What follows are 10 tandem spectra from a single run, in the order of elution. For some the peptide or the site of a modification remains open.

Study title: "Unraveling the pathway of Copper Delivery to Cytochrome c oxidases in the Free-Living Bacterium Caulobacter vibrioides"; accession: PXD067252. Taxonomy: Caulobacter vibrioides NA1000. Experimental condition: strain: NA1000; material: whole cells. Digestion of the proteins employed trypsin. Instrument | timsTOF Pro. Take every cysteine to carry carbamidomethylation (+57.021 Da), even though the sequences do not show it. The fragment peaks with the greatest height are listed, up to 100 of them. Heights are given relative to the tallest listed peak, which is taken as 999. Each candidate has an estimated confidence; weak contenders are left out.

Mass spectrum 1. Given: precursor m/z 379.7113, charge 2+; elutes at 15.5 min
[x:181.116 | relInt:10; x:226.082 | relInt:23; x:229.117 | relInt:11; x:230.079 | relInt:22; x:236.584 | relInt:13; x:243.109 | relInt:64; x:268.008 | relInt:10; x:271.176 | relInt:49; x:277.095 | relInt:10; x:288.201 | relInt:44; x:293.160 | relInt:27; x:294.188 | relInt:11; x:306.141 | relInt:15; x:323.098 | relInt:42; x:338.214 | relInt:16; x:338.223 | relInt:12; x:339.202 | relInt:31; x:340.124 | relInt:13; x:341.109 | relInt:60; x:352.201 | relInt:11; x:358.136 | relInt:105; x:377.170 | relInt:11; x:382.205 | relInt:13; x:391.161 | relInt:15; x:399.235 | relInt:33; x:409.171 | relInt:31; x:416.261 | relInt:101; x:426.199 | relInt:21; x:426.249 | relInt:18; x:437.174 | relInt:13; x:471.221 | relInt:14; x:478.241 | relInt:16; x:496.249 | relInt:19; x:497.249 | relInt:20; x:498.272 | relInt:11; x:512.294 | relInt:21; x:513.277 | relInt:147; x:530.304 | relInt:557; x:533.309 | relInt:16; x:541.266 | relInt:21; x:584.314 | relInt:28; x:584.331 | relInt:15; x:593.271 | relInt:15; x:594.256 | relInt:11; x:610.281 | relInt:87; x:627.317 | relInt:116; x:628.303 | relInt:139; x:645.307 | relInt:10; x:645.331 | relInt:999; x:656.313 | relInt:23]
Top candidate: LDGGAGLR
Reliability: 90%
Modifications: none
Share of listed intensity explained: 73%
What each peak is: 229.117 -> b2, 230.079 -> int(DGG), 243.109 -> int(GGAG), 271.176 -> y2-NH3, 288.201 -> y2, 399.235 -> y4-NH3, 416.261 -> y4, 471.221 -> b6, 513.277 -> y6-NH3, 530.304 -> y6, 627.317 -> y7-H2O, 628.303 -> y7-NH3, 645.331 -> y7

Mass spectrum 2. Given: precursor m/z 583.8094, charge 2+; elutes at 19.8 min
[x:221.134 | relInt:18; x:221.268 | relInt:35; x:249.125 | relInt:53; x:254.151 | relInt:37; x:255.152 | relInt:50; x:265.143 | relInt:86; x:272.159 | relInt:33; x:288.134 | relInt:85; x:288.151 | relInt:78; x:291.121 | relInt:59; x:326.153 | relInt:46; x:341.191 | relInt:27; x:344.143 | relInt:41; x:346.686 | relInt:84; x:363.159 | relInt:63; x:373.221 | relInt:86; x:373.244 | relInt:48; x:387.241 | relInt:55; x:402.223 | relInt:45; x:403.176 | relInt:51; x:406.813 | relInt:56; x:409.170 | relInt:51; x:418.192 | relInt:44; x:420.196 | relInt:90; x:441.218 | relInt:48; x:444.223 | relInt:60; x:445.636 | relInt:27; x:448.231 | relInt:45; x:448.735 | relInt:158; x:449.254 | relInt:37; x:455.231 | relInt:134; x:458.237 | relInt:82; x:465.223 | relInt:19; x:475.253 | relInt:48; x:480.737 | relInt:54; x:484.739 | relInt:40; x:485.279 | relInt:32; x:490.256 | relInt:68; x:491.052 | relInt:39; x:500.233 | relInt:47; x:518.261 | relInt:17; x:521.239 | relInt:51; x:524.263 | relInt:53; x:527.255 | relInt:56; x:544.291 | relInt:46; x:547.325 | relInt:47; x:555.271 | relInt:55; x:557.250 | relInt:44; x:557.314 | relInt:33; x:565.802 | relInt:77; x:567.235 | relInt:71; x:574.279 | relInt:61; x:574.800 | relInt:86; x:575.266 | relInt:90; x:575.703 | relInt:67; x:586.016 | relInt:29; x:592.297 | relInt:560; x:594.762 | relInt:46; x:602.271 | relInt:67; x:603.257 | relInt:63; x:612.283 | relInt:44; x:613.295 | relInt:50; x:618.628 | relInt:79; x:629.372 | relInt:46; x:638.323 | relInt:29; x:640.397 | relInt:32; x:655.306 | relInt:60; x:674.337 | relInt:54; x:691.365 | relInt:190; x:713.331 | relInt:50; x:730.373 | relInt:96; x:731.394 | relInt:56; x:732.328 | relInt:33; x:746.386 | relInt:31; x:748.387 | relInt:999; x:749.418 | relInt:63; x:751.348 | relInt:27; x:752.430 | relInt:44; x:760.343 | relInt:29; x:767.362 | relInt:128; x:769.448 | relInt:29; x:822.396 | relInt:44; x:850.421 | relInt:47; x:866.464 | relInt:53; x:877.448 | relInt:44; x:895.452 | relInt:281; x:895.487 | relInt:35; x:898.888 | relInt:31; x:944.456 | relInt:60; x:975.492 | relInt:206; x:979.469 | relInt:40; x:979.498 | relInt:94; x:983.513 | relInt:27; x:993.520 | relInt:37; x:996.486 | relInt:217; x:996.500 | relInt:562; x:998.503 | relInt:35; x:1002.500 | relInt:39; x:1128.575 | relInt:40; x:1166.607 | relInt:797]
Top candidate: no confident match

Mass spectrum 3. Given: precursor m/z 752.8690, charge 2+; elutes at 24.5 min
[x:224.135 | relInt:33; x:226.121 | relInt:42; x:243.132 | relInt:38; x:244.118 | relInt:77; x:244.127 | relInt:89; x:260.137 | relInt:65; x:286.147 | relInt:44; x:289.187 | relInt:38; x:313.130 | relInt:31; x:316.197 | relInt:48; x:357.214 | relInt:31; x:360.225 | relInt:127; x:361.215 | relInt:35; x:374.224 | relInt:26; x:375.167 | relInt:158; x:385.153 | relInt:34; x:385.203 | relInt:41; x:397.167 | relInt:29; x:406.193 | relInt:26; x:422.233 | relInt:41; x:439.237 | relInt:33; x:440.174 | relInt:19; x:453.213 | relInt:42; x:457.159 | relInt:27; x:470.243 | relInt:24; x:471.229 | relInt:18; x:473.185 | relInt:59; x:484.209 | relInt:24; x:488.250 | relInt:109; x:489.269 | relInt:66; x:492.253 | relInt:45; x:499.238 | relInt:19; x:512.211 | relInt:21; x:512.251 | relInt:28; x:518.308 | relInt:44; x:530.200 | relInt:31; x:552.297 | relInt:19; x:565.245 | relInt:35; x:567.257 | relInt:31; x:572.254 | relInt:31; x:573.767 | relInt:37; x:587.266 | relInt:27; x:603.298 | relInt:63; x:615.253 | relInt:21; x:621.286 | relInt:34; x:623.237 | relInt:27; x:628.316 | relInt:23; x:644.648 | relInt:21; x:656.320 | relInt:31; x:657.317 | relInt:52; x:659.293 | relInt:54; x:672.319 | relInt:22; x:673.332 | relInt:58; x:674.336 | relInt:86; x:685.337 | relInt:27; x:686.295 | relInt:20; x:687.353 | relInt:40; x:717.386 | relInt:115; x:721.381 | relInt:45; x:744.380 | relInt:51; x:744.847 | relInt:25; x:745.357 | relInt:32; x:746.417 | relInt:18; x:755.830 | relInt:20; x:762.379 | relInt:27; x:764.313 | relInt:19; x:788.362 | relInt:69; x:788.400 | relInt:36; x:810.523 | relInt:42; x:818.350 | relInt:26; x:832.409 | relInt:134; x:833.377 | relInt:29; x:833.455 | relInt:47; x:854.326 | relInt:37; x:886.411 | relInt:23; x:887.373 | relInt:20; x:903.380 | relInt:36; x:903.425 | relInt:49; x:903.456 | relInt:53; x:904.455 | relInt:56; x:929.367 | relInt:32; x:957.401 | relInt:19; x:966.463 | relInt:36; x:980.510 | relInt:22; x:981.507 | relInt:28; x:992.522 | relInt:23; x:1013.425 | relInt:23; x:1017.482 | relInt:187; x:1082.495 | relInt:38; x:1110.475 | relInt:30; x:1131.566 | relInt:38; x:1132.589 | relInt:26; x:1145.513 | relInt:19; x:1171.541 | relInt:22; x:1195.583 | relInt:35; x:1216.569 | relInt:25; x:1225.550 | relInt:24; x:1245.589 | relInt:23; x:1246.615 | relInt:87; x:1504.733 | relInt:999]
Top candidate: unassigned

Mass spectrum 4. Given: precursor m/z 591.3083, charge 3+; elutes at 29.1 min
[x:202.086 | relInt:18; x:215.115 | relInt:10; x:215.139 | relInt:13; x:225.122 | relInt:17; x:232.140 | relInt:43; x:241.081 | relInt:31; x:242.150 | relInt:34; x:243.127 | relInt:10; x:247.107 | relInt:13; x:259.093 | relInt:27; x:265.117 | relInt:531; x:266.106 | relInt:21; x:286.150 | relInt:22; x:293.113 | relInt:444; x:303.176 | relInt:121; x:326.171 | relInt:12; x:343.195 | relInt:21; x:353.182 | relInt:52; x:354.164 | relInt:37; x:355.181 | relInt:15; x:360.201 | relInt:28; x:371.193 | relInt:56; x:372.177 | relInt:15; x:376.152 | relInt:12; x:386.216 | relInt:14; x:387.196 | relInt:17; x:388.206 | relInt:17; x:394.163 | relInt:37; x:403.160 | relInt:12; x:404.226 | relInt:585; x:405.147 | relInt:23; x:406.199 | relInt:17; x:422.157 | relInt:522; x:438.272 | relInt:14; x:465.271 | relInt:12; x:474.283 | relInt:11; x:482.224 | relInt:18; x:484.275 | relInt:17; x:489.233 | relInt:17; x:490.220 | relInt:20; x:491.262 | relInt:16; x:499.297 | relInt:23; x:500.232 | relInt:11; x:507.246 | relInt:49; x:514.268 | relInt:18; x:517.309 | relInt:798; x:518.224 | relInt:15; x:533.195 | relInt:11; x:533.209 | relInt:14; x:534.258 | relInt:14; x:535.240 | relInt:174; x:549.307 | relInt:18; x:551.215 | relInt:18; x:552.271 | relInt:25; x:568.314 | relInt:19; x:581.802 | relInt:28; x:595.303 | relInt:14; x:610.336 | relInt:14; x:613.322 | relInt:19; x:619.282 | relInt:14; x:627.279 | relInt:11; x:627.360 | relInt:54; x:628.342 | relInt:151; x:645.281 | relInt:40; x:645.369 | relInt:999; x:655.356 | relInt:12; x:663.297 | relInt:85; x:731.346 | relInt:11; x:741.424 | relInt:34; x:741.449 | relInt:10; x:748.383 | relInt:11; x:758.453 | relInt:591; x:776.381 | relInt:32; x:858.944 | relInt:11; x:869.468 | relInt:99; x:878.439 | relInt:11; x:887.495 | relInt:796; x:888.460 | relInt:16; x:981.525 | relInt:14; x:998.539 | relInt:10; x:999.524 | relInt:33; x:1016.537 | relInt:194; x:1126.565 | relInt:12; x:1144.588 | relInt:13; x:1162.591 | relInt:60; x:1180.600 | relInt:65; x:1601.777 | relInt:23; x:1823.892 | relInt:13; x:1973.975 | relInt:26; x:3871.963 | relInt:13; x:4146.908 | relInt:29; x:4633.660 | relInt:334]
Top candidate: none found
Several fragments fit a peptide of similar m/z: YEELQITAGR/2 at m/z 590.31, with 232.140 -> y2, 293.113 -> b2, 303.176 -> y3, 404.226 -> y4, 422.157 -> b3, 517.309 -> y5, 535.240 -> b4, 645.369 -> y6, 663.297 -> b5, 758.453 -> y7, 776.381 -> b6, 887.495 -> y8, 1016.537 -> y9

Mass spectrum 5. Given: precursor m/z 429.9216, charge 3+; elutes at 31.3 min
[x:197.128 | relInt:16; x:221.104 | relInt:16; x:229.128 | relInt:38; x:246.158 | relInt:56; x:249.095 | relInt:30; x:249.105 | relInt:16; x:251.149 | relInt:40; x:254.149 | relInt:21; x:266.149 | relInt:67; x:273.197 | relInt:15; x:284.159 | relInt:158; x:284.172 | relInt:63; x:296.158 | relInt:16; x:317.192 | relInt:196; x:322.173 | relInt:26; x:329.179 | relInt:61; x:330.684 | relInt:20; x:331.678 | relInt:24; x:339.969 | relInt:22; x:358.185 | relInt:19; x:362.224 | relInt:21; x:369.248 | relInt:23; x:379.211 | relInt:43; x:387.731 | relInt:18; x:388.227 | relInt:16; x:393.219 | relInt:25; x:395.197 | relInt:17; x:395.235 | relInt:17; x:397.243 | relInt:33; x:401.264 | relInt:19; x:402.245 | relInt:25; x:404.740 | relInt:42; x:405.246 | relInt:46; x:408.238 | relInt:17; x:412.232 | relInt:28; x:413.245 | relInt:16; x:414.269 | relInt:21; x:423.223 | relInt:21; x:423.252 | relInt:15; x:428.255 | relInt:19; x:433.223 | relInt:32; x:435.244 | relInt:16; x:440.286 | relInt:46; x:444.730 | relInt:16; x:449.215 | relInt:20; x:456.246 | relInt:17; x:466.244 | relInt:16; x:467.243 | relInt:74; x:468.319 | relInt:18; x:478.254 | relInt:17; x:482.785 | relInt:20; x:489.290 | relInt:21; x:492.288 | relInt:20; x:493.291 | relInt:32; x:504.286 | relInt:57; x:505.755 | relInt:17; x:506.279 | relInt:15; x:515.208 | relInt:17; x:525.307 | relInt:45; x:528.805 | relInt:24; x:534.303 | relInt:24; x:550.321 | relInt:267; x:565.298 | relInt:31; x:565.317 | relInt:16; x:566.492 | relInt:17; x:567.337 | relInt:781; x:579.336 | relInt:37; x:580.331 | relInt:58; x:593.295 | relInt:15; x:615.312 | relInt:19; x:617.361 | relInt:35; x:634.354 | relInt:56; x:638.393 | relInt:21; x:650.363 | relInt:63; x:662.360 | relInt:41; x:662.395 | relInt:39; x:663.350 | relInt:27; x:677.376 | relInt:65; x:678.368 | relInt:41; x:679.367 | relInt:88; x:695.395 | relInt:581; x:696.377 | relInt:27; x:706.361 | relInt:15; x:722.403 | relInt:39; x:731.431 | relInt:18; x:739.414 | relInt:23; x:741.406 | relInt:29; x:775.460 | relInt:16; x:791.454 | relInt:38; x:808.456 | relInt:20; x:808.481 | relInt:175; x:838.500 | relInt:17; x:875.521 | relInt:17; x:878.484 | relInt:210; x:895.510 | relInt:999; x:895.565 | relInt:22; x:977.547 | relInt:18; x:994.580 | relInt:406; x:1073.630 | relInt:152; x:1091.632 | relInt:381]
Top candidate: PVPVSLQHLAAR
Reliability: 90%
Modifications: none
Share of listed intensity explained: 68%
What each peak is: 197.128 -> b2, 229.128 -> y2-NH3, 246.158 -> y2, 251.149 -> int(HL), 266.149 -> int(PVS-H2O), 284.159 -> int(PVS), 284.172 -> y5++, 317.192 -> y3, 329.179 -> int(SLQ), 379.211 -> int(LQH), 397.243 -> int(PVSL), 404.740 -> y7++, 413.245 -> y4-NH3, 466.244 -> int(SLQH), 525.307 -> int(PVSLQ), 567.337 -> y5, 662.360 -> int(PVSLQH), 678.368 -> y6-NH3, 695.395 -> y6, 791.454 -> y7-NH3, 808.481 -> y7, 878.484 -> y8-NH3, 895.510 -> y8, 977.547 -> y9-NH3, 994.580 -> y9, 1073.630 -> y10-H2O, 1091.632 -> y10

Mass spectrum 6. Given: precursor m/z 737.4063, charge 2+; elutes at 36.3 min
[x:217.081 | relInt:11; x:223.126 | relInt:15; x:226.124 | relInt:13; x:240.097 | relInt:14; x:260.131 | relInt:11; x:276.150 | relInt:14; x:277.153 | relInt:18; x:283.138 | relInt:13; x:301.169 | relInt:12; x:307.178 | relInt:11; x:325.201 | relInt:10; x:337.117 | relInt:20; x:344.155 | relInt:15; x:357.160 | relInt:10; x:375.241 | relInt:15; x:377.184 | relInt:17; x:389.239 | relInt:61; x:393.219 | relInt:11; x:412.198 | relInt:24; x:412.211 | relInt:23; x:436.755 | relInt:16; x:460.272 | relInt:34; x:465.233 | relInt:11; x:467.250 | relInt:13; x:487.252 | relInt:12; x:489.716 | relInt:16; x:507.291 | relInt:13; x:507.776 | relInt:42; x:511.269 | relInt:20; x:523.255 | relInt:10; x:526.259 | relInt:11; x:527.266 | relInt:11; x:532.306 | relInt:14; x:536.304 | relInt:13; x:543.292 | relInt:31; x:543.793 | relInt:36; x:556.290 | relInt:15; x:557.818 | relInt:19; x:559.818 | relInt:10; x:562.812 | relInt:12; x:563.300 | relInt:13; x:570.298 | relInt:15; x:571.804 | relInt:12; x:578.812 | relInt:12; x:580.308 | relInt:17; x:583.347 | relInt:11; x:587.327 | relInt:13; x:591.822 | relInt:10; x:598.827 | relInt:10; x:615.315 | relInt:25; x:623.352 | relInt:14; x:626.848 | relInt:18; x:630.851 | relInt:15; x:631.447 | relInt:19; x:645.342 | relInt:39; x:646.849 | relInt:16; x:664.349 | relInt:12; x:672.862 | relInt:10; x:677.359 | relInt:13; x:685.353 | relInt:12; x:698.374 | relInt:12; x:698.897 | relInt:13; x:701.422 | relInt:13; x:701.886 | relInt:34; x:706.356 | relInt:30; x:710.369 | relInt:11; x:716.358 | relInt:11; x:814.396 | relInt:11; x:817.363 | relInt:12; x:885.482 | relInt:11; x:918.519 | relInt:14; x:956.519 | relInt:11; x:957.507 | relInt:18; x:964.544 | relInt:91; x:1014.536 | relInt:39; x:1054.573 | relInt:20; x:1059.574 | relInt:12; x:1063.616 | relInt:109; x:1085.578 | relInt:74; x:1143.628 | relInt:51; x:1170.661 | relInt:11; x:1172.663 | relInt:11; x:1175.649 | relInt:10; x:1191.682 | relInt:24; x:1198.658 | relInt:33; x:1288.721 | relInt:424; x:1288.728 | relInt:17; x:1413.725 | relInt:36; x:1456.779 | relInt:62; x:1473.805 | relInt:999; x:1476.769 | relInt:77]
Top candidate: unidentified

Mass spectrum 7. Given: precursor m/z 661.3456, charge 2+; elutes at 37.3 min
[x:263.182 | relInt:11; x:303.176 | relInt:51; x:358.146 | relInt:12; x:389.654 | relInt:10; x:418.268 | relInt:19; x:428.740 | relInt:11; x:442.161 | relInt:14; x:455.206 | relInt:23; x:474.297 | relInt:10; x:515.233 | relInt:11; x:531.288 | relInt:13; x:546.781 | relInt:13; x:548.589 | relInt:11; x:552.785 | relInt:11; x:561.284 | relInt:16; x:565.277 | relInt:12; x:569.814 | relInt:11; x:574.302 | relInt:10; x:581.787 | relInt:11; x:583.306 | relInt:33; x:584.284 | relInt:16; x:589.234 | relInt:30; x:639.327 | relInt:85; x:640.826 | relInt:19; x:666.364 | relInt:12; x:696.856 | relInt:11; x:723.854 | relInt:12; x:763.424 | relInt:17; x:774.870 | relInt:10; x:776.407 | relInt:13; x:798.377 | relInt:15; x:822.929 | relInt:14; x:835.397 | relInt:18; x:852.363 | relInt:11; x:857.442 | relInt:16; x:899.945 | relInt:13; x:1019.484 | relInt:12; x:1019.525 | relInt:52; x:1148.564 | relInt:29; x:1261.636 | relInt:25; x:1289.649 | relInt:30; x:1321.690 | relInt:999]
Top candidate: unknown

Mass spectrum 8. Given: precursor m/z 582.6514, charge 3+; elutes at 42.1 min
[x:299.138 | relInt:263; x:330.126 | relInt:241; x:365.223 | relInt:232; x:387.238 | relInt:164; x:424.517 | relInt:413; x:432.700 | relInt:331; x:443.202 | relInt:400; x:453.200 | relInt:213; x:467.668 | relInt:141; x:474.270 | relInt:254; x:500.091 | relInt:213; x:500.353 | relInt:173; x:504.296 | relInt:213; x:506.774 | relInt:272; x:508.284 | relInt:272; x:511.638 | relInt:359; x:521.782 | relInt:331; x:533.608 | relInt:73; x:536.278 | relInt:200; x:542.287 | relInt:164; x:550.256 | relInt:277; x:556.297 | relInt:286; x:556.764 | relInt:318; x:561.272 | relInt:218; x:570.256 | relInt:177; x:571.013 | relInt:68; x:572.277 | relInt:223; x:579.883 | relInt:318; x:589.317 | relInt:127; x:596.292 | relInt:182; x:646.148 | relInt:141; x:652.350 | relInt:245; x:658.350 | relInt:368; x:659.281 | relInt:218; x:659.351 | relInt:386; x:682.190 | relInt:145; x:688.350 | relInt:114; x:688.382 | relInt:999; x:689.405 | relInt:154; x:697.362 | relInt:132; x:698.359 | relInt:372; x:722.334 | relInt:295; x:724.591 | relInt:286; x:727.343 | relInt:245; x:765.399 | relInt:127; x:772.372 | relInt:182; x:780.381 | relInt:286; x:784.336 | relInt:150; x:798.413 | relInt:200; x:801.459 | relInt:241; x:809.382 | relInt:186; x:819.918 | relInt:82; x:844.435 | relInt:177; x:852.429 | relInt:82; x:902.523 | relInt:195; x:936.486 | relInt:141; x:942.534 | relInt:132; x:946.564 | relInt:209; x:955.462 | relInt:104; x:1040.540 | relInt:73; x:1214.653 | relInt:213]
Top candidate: no confident match

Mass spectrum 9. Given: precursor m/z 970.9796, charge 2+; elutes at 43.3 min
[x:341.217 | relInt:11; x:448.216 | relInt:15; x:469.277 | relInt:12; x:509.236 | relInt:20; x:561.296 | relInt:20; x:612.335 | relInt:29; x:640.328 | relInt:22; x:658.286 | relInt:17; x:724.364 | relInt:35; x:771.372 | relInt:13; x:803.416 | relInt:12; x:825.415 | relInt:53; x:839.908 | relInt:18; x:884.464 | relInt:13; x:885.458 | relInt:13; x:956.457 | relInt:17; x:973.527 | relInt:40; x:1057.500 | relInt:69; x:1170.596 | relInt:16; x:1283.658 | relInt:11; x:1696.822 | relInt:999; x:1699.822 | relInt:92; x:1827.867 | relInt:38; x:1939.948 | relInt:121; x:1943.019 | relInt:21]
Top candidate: unidentified

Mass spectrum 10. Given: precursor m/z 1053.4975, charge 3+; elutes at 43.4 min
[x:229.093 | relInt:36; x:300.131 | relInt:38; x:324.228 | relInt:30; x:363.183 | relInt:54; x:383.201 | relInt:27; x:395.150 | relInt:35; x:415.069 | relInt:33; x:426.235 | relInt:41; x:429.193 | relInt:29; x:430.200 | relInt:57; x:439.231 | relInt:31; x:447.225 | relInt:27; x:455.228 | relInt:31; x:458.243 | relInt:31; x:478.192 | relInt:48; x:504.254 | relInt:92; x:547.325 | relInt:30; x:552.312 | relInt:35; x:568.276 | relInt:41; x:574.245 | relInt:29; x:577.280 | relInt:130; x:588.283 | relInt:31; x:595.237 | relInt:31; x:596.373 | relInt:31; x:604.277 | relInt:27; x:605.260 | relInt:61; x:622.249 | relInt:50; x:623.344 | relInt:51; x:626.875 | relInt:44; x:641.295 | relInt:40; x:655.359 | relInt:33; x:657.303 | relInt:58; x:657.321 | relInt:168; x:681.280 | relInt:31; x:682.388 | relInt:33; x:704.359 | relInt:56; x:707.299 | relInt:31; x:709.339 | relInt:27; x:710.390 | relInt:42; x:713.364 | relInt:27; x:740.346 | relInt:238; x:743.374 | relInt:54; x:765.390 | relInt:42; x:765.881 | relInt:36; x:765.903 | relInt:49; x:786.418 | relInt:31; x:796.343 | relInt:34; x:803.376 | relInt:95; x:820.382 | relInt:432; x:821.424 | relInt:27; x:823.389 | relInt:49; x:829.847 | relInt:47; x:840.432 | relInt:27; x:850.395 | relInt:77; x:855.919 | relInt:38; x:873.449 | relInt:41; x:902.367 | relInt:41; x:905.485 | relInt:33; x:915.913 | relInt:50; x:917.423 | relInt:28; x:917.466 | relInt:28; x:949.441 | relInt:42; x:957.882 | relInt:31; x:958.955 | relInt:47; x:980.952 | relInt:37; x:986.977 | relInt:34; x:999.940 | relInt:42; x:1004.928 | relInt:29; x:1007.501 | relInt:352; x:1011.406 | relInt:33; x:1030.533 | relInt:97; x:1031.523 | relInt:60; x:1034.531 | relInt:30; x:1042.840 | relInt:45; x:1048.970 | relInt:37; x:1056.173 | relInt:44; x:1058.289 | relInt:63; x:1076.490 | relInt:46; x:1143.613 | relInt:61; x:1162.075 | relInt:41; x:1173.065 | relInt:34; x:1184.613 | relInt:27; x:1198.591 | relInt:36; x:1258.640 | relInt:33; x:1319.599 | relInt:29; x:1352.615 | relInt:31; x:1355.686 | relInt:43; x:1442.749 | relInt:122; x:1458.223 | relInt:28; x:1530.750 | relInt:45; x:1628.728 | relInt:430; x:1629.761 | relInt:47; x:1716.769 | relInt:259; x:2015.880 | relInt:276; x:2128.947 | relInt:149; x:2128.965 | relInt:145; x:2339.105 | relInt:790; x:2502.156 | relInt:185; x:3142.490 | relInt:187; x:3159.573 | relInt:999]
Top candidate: none found